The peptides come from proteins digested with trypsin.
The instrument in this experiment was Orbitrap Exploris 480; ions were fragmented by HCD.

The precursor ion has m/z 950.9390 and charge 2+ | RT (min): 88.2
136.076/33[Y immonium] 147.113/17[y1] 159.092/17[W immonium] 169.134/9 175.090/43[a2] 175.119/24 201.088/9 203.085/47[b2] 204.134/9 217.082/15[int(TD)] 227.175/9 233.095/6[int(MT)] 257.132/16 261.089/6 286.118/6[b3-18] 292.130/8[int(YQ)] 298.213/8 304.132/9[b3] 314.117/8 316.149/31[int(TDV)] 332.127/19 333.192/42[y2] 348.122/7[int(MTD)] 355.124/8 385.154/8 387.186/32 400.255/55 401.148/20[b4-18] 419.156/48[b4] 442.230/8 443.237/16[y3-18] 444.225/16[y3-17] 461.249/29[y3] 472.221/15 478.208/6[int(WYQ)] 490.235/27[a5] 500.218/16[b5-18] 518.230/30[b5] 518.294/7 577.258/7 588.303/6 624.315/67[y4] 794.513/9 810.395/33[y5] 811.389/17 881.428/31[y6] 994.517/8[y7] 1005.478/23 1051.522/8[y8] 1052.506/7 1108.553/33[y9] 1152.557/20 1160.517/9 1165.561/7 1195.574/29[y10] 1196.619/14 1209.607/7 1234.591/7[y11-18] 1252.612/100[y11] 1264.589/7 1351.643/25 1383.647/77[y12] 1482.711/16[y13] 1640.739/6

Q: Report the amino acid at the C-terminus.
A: K, lysine.

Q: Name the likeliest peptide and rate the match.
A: AMTDVMGSGGLAWYQWK
Certainty: confident, 99%

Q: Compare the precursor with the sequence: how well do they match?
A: -0.7 ppm, based on a calculated m/z of 950.9397.